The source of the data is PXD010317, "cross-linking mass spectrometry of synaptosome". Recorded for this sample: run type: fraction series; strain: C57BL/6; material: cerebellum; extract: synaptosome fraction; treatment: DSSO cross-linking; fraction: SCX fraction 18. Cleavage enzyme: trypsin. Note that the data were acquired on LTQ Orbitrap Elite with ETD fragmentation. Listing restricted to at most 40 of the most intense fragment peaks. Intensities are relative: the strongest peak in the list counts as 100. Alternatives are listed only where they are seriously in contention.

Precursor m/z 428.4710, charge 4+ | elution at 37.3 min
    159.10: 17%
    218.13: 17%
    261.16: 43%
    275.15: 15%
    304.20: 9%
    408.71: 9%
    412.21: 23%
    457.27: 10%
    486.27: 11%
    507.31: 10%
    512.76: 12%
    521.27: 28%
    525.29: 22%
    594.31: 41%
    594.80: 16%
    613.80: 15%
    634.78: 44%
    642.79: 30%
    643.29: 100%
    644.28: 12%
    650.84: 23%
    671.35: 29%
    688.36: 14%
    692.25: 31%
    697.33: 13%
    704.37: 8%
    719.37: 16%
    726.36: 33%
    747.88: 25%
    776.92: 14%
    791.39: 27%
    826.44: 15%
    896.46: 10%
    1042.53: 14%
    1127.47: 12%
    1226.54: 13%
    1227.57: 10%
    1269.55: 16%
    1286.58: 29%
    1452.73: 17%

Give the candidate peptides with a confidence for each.
DKQPNAQPQYLHGSK
ID confidence: confident, 99%
Competing matches: -

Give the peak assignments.
261.16 c(2); 726.36 z(13) 2+; 671.35 c(6); 521.27 z(9) 2+; 791.39 c(14) 2+; 747.88 c(13) 2+; 412.21 z(4); 650.84 c(11) 2+; 525.29 z(5); 1452.73 z(13)+H; 218.13 z(2); 719.37 c(12) 2+; 275.15 z(3); 1042.53 z(9)+H; 688.36 z(6); 512.76 c(9) 2+; 486.27 c(4); 896.46 c(8); 408.71 z(7) 2+; 704.37 y(6)

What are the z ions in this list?
z2, z3, z4, z5, z6, z7, z9 and z13.

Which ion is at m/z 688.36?
At m/z 688.36 the ion is z(6), which denotes the last 6 residues (YLHGSK), charge 1+.

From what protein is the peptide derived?
Cytoplasmic FMR1-interacting protein 1 (Cyfip1, Q7TMB8), residues 878 to 892.

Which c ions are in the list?
c2, c4, c6, c8, c9, c11, c12, c13 and c14.